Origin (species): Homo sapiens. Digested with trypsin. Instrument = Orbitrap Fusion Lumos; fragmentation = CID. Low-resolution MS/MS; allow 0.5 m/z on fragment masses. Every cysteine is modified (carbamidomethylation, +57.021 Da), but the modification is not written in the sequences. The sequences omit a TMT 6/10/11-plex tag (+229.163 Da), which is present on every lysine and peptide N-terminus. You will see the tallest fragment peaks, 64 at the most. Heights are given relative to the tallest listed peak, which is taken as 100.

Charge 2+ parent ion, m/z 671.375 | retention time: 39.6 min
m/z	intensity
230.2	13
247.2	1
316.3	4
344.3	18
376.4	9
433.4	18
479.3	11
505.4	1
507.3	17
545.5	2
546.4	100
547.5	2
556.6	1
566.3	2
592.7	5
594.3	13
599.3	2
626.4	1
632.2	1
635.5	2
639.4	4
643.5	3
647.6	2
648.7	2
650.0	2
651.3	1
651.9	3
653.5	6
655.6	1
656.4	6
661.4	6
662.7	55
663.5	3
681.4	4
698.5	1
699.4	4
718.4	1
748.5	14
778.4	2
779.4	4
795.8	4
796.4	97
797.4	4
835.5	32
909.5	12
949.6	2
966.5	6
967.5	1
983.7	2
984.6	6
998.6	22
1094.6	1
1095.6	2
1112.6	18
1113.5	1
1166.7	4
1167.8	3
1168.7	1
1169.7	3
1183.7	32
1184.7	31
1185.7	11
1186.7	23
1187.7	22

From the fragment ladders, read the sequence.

In neutral form, the 2+ precursor at m/z 671.375 has a mass of 1340.735 Da.

y series read C-terminus first; origin at water plus a proton (19.018):
y1 376.4: +357.4 = K(+229.16)
y2 433.4: +57.0 = G
y3 546.4: +113.0 = L/I
y4 661.4: +115.0 = D
y5 748.5: +87.1 = S
y6 835.5: +87.0 = S
y7 998.6: +163.1 = Y
The gap from the last y ion to the whole peptide (MH+) is 343.1, which corresponds to N with the terminal +229.16

From a start of one proton (1.007), the b ions read from the N-terminal end:
b1 344.3: +343.3 = N with the terminal +229.16
b2 507.3: +163.0 = Y
b3 594.3: +87.0 = S
b4 681.4: +87.1 = S
b5 796.4: +115.0 = D
b6 909.5: +113.1 = L/I
b7 966.5: +57.0 = G
Delta (MH+ - H2O - last b): 357.2 = K(+229.16)

Match: NYSSDLGK, calculated mass 1340.734 Da. Caveat: nothing in these steps tells L from I.

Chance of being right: 99%
Assigned peaks: {"376.4": "y1", "433.4": "y2", "546.4": "y3", "661.4": "y4", "748.5": "y5", "835.5": "y6", "998.6": "y7", "344.3": "b1", "507.3": "b2", "594.3": "b3", "681.4": "b4", "796.4": "b5", "909.5": "b6", "966.5": "b7", "643.5": "y4-H2O", "778.4": "b5-H2O", "779.4": "b5-NH3", "316.3": "a1", "479.3": "a2", "566.3": "a3", "662.7": "parent-H2O++", "547.5": "y3 M+1", "797.4": "b5 M+1", "967.5": "b7 M+1"}